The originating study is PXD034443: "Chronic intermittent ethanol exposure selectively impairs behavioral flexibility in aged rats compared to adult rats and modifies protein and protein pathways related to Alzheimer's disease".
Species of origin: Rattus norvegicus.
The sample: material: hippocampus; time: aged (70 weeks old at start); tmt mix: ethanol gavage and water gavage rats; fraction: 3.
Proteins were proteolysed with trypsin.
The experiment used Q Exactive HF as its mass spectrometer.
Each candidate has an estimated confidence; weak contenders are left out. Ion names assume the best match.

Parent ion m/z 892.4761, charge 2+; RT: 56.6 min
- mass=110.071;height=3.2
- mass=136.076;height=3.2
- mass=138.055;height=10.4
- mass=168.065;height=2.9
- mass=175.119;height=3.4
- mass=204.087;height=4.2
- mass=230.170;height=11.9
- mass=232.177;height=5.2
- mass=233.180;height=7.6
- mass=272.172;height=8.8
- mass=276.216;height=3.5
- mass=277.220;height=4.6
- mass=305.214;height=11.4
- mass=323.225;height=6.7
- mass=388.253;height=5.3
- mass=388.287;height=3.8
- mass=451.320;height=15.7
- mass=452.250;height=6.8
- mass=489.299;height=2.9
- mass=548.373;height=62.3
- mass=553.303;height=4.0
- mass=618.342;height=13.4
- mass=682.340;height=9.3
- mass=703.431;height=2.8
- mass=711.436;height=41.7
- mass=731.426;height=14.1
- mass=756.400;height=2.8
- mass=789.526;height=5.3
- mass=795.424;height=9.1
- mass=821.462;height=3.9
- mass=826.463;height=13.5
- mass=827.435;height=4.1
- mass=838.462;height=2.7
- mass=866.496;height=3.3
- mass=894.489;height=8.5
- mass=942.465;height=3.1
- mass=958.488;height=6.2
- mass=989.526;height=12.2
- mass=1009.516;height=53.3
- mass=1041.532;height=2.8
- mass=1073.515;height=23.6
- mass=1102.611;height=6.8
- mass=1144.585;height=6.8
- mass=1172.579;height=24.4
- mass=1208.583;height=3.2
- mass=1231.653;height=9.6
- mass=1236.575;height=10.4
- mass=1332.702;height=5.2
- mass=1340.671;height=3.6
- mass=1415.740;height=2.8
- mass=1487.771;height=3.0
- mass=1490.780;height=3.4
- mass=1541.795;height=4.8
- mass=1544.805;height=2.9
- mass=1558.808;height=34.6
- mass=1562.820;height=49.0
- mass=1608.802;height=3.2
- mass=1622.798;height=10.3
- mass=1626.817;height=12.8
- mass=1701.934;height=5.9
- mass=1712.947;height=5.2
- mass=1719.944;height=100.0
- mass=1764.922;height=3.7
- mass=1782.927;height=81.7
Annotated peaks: 451.320 -> y1 +K(+304.21), 548.373 -> y2 +P, 711.436 -> y3 +Y, 826.463 -> y4 +D, 989.526 -> y5 +Y, 1102.611 -> y6 +L, 1231.653 -> y7 +E, 1332.702 -> y8 +T, 452.250 -> b1 +(+304.21)-M(+15.99), 553.303 -> b2 +T, 682.340 -> b3 +E, 795.424 -> b4 +L, 958.488 -> b5 +Y, 1073.515 -> b6 +D, 1236.575 -> b7 +Y, 489.299 -> b2-CH4SO, 618.342 -> b3-CH4SO, 731.426 -> b4-CH4SO, 894.489 -> b5-CH4SO, 1009.516 -> b6-CH4SO, 1172.579 -> b7-CH4SO, 1208.583 -> a7, 136.076 -> immonium Y, 305.214 -> cleaved tag
Possible peptides:
#1 (+304.21)-M(+15.99)TELYDYPK(+304.21)	99%
Molecular formula: C69[13C]14H128N12[15N]4O24S
Calculated mass: 1782.9359 Da
Backbone bonds with an ion: 8 of 8
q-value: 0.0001
Measured neutral mass: 1782.938 Da
Residues whose order the peaks leave open: none